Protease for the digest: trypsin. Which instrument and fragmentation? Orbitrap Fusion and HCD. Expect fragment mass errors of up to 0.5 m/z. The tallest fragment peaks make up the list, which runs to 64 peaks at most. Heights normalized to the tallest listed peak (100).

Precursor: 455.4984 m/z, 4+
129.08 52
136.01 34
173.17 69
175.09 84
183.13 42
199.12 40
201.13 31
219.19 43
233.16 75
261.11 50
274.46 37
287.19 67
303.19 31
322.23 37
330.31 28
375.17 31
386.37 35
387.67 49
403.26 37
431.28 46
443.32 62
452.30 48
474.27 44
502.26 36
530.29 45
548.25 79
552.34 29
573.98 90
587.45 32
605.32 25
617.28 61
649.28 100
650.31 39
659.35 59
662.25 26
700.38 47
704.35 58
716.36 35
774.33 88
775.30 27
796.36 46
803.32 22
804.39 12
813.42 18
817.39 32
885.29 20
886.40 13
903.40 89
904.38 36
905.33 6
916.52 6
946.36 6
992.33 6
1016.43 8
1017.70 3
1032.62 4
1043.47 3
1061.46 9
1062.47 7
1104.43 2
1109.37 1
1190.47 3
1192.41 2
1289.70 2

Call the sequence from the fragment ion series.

Precursor neutral mass is 1817.964 Da (m/z 455.4984, charge state 4+).

The y-ion series, read from the C-terminus, with a start of 19.018 (water plus a proton):
y1 175.09: +156.07 = R
y2 303.19: +128.10 = K/Q
y3 431.28: +128.09 = K/Q
y4 530.29: +99.01 = V
y5 659.35: +129.06 = E
y6 774.33: +114.98 = D
y7 903.40: +129.07 = E
y8 1016.43: +113.03 = L/I
The last y ion falls 802.54 short of MH+, which corresponds to an unresolved gap

b ladder (N-terminus first), start = proton (1.007):
b? 403.26: +402.25 = an unresolved gap
b? 502.26: +99.00 = V
b? 716.36: +214.10 = possibly D + V, or L/I + T
b? 803.32: +86.96 = S
b? 916.52: +113.20 = L/I
b? 1289.70: +373.18 = an unresolved gap

From these steps alone: [402.25 Da]V[214.10 Da]SLEDEV(K/Q)(K/Q)R. L is written for L/I.

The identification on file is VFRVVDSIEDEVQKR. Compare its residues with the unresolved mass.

402.25 Da is VFR, whose residues add up to 402.238.
214.10 Da is VD, whose residues add up to 214.095.
Calculated mass 1817.964 Da; observed 1817.964 Da.

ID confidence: 0.99
Peaks accounted for: y1 (175.09) | a2 (219.19) | y2 (303.19) | y5^2+ (330.31) | a3 (375.17) | b3 (403.26) | y3 (431.28) | y7^2+ (452.30) | b4 (502.26) | y4 (530.29) | y9^2+ (552.34) | y14^3+ (573.98) | y5 (659.35) | b6 (716.36) | y6 (774.33) | y6 iso1 (775.30) | b7 (803.32) | b7 iso1 (804.39) | y7 (903.40) | y7 iso1 (904.38) | b8 (916.52) | y8 (1016.43) | b11 (1289.70)